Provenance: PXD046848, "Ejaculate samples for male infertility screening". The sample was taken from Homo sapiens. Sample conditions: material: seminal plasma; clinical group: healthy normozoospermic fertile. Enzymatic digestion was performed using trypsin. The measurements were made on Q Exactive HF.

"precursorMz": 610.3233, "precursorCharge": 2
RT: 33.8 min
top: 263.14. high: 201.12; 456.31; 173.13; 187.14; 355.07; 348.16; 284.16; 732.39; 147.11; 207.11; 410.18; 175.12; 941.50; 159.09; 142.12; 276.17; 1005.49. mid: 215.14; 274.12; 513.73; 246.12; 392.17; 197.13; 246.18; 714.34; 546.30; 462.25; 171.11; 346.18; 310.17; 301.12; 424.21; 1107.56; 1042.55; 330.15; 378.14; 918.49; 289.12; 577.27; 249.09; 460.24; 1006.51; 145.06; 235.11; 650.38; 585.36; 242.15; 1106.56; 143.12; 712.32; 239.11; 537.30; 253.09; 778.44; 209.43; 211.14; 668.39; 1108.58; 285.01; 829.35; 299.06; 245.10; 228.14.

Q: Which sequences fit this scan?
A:
1. ITSWM[Oxidation]EPIVK [0.99]

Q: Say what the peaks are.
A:
147.11 y1
159.09 immonium W
187.14 a2
197.13 b2-H2O
215.14 b2
246.18 y2
284.16 b3-H2O
456.31 y4
585.36 y5
732.39 y6
918.49 y7
941.50 y8-CH4SO
1005.49 y8
1042.55 y9-CH4SO
1106.56 y9

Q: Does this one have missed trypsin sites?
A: Missed cleavages: none.

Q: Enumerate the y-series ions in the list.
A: y1, y2, y4, y5, y6, y7, y8 and y9.

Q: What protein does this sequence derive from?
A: Phosphatidylethanolamine-binding protein 4 (PEBP4, Q96S96), residues 71 to 80.